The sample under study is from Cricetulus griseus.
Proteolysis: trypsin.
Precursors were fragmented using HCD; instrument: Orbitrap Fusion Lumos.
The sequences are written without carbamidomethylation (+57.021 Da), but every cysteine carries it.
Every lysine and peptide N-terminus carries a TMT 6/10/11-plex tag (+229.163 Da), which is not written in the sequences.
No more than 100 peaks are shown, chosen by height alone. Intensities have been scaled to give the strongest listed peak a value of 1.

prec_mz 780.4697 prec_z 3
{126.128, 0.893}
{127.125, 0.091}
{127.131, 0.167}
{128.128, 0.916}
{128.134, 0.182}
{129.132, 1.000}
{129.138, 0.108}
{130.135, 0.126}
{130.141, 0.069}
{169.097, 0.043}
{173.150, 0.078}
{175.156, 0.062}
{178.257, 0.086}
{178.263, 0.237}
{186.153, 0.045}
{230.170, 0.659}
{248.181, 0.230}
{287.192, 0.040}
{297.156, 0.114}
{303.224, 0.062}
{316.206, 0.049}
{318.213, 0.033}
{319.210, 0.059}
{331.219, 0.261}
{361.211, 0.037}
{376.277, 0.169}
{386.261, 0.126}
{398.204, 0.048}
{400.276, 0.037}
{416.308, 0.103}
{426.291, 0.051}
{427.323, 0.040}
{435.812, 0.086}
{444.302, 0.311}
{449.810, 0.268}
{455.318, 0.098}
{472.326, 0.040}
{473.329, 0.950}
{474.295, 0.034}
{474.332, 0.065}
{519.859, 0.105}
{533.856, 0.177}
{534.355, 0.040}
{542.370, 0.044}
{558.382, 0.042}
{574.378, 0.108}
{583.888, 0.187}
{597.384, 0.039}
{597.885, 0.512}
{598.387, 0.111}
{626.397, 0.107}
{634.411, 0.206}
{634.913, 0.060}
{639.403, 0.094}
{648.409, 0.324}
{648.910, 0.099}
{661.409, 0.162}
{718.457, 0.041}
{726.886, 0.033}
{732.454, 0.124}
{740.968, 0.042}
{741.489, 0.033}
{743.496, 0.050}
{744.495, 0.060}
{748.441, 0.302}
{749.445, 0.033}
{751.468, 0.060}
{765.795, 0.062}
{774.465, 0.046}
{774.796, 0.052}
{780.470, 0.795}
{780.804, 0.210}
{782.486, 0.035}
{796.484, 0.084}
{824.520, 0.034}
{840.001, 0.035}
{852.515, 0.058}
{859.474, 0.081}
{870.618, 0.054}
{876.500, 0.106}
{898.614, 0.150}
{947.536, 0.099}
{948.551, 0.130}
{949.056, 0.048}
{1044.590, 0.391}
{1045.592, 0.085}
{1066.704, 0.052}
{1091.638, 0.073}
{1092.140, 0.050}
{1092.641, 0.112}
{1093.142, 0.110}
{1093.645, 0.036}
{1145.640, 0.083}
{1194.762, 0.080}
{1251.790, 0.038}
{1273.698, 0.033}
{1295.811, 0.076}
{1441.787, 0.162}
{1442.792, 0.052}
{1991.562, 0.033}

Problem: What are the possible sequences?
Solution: TLPKPAQTPAQSSTPK (prob. 99%)

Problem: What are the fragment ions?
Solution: y1 = 376.277, y2 = 473.329, y3 = 574.378, y4 = 661.409, y5 = 748.441, y6 = 876.500, y7 = 947.536, y8 = 1044.590, y9 = 1145.640, y10 = 1273.698, y12 = 1441.787, y14²⁺ = 948.551, b1 = 331.219, b2 = 444.302, b4 = 898.614, b4²⁺ = 449.810, b6 = 1066.704, b6²⁺ = 533.856, b7 = 1194.762, b7²⁺ = 597.885, b8 = 1295.811, b8²⁺ = 648.409, b10²⁺ = 732.454, b11²⁺ = 796.484, b12²⁺ = 840.001, y2-H2O = 455.318, y6-NH3 = 859.474, b2-H2O = 426.291, b8-H2O²⁺ = 639.403, a1 = 303.224, a2 = 416.308, a4 = 870.618, p-H2O³⁺ = 774.465, p³⁺ = 780.470, internal PA = 169.097, internal PAQ = 297.156, internal PAQT = 398.204, internal PKPAQ = 751.468, internal PKPAQT = 852.515, intact tag = 230.170, tag reporter = 126.128, tag reporter = 127.125, tag reporter = 127.131, tag reporter = 128.128, tag reporter = 128.134, tag reporter = 129.132, tag reporter = 129.138, tag reporter = 130.135, tag reporter = 130.141, y2+i = 474.332, b6²⁺+i = 534.355, b7²⁺+i = 598.387, b8²⁺+i = 648.910, y5+i = 749.445, p-H2O³⁺+i = 774.796, p³⁺+i = 780.804, y14²⁺+i = 949.056, y8+i = 1045.592, y12+i = 1442.792

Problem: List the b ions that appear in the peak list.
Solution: b1, b2, b4, b6, b7, b8, b10, b11 and b12.